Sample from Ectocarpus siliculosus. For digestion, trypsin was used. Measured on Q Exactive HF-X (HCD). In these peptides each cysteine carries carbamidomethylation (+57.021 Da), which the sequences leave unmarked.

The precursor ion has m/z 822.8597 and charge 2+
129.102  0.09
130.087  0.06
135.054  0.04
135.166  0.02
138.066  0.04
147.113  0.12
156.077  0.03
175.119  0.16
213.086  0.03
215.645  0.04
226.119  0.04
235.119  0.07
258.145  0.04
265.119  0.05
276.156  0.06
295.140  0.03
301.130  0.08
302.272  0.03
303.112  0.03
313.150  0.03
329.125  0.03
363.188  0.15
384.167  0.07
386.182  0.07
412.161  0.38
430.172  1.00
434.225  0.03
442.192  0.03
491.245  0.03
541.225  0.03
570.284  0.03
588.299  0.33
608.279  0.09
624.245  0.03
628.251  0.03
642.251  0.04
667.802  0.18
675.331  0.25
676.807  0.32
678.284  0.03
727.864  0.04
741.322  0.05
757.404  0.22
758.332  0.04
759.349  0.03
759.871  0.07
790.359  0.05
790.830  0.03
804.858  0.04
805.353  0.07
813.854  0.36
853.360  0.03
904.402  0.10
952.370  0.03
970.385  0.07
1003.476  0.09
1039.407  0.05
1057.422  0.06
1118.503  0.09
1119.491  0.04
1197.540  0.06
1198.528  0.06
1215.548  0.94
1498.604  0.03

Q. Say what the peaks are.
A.
147.11,y1
276.16,y2
363.19,y3
434.23,y4
491.25,y5
588.30,y6
675.33,y7
790.36,y8
904.40,y9
1003.48,y10
1118.50,y11
1215.55,y12
608.28,y12 2+
676.81,y13 2+
430.17,b3
642.25,b5
741.32,b6
970.39,b8
1057.42,b9
1498.60,b14
129.10,y1-H2O
130.09,y1-NH3
258.15,y2-H2O
570.28,y6-H2O
1197.54,y12-H2O
1198.53,y12-NH3
667.80,y13-H2O 2+
412.16,b3-H2O
624.25,b5-H2O
1039.41,b9-H2O
265.12,a2
813.85,prec-H2O 2+
213.09,int(PD)
226.12,int(PGA)
235.12,int(HP)
301.13,int(YH)
313.15,int(SPGA)
442.19,int(PGASE)
541.23,int(PDVND)

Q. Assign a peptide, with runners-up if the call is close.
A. EYHPDVNDSPGASEK
Estimated confidence: 0.99
Runners-up: none

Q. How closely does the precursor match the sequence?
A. That is an error of -0.9 ppm, since the calculated m/z is 822.8604.

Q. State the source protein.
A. Heat shock protein 40 (Hsp, D8LFN1), residues 131 to 145.

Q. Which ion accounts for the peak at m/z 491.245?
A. The peak at m/z 491.245 comes from y5, that is, the last 5 residues (GASEK), charge 1+.